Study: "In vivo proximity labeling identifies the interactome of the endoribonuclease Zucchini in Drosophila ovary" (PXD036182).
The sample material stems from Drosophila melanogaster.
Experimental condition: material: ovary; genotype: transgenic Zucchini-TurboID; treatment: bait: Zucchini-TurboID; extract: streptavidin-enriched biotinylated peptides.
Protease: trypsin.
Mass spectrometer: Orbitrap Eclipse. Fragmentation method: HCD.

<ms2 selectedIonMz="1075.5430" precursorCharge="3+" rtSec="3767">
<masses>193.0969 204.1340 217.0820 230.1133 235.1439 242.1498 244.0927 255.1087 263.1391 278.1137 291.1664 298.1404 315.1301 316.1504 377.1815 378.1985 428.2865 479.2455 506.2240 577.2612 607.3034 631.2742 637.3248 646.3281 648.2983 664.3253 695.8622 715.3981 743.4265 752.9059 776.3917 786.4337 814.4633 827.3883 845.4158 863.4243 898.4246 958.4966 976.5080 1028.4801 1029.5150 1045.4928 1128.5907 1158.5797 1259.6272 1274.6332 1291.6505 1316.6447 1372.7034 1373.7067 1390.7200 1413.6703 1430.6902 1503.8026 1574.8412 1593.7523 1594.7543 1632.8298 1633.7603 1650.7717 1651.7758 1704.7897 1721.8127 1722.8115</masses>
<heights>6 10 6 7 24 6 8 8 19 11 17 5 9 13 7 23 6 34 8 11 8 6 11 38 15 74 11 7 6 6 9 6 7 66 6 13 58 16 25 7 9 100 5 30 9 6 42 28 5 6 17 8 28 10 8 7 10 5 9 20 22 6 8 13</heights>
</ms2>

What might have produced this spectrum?
VYNEAAKSIVTDVLAGYNGTIFAYGQTSSGK
Match confidence: 0.99

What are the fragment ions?
204.1340 → y2
217.0820 → TD internal
230.1133 → QT internal
235.1439 → a2
242.1498 → LAG internal
244.0927 → NE internal
263.1391 → b2
278.1137 → YN internal
291.1664 → y3
298.1404 → VTD-H2O internal
315.1301 → NEA internal
316.1504 → VTD internal
377.1815 → b3
378.1985 → y4
428.2865 → KSIV internal
479.2455 → y5
506.2240 → b4
577.2612 → b5
607.3034 → y6
631.2742 → b6-NH3
637.3248 → b12-H2O 2+
646.3281 → b12 2+
648.2983 → b6
664.3253 → y7
695.8622 → b13 2+
776.3917 → b7
827.3883 → y8
845.4158 → b8-H2O
863.4243 → b8
898.4246 → y9
958.4966 → b9-H2O
976.5080 → b9
1045.4928 → y10
1158.5797 → y11
1259.6272 → y12
1274.6332 → b12-NH3
1291.6505 → b12
1316.6447 → y13
1372.7034 → b13-H2O
1373.7067 → b13-H2O M+1
1390.7200 → b13
1413.6703 → y14-NH3
1430.6902 → y14
1503.8026 → b14
1574.8412 → b15
1593.7523 → y15
1594.7543 → y15 M+1
1633.7603 → y16-NH3
1650.7717 → y16
1651.7758 → y16 M+1
1704.7897 → y17-NH3
1721.8127 → y17
1722.8115 → y17 M+1